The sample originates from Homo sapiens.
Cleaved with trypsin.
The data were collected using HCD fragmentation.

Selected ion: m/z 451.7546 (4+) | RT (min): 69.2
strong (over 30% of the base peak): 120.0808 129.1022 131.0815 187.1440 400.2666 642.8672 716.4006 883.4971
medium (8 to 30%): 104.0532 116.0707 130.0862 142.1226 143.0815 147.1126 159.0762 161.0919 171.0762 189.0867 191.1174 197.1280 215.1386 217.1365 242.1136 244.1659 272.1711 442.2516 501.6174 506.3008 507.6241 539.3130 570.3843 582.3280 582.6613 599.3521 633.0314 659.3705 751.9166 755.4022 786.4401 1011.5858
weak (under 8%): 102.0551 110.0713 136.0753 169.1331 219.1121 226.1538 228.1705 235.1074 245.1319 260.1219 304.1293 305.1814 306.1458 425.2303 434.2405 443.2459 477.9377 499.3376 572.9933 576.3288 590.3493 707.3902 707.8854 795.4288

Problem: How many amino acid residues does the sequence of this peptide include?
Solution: The peptide has 17 residues.

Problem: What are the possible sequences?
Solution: ITSAFSSVKPSEAVPRK
Conf.: 0.99

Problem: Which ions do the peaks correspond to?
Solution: y1 (147.11); y3 (400.27); y4 (499.34); y7 (786.44); y8 (883.50); y8++ (442.25); y9 (1011.59); y9++ (506.30); y11++ (599.35); y12++ (642.87); y13++ (716.40); y13+++ (477.94); y14++ (751.92); y14+++ (501.62); y15++ (795.43); b2 (215.14); y1-H2O (129.10); y1-NH3 (130.09); y11-H2O++ (590.35); y13-H2O++ (707.39); y13-NH3++ (707.89); b2-H2O (197.13); a2 (187.14); int SA-CO (131.08); int SA (159.08); int TS-CO (161.09); int TS-H2O (171.08); int TS (189.09); int AF-CO (191.12); int AF (219.11); int KP (226.15); int VK (228.17); int FS (235.11); int TSA-H2O (242.11); int TSA (260.12); int SAF (306.15); imm E (102.06); imm F (120.08)

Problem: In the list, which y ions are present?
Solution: y1, y3, y4, y7, y8, y9, y11, y12, y13, y14 and y15.